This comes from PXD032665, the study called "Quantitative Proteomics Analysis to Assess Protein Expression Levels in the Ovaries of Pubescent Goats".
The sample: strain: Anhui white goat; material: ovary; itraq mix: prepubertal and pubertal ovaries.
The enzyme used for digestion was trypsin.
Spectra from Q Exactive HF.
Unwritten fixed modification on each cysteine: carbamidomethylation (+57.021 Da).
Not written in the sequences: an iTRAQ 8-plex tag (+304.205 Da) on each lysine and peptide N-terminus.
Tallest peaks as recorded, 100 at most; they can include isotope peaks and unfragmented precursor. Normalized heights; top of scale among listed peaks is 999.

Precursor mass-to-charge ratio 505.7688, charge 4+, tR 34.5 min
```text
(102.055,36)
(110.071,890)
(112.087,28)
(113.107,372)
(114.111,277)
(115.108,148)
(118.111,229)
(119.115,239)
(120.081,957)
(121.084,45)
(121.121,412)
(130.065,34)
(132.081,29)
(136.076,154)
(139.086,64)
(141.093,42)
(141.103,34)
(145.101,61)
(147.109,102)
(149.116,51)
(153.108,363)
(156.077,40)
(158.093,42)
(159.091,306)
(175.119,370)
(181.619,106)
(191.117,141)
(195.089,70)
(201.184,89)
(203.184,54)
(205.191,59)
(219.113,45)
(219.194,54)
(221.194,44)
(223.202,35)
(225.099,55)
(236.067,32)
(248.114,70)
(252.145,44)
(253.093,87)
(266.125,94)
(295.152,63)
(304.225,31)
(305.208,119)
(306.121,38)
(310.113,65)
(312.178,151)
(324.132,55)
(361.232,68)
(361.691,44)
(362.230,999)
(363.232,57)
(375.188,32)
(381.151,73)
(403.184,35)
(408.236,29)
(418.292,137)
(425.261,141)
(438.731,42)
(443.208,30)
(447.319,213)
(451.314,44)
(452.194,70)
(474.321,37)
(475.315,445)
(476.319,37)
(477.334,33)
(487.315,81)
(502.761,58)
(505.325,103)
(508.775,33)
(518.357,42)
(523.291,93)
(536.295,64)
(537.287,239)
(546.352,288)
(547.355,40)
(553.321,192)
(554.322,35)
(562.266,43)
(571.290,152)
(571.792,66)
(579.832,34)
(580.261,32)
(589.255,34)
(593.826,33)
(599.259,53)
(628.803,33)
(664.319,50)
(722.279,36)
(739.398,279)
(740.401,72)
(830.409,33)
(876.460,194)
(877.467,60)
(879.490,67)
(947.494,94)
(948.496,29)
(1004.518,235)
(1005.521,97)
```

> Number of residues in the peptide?
15 residues long.

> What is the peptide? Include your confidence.
1) GIAFADHGAHWQLHR (prob. 99%)

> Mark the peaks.
110.071 -> H immonium, 112.087 -> R-NH3 immonium, 113.107 -> tag reporter, 114.111 -> tag reporter, 115.108 -> tag reporter, 118.111 -> tag reporter, 119.115 -> tag reporter, 121.121 -> tag reporter, 158.093 -> y1-NH3, 159.091 -> W immonium, 175.119 -> y1, 191.117 -> int AF-CO, 195.089 -> int HG, 219.113 -> int AF, 225.099 -> int DH-CO, 253.093 -> int DH, 266.125 -> int HGA, 295.152 -> y2-NH3, 310.113 -> int DHG, 312.178 -> y2, 324.132 -> int ADH, 361.691 -> y5-NH3++, 362.230 -> b1, 363.232 -> b1 13C, 381.151 -> int ADHG, 403.184 -> int HGAH, 408.236 -> y3-NH3, 425.261 -> y3, 438.731 -> y6++, 447.319 -> a2, 475.315 -> b2, 476.319 -> b2 13C, 502.761 -> y8++, 508.775 -> b7++, 518.357 -> a3, 536.295 -> y4-NH3, 537.287 -> b8++, 546.352 -> b3, 547.355 -> b3 13C, 553.321 -> y4, 554.322 -> y4 13C, 571.290 -> y9++, 571.792 -> y9++ 13C, 628.803 -> y10++, 664.319 -> y11++, 739.398 -> y5, 740.401 -> y5 13C, 876.460 -> y6, 877.467 -> y6 13C, 879.490 -> b6, 947.494 -> y7, 948.496 -> y7 13C, 1004.518 -> y8, 1005.521 -> y8 13C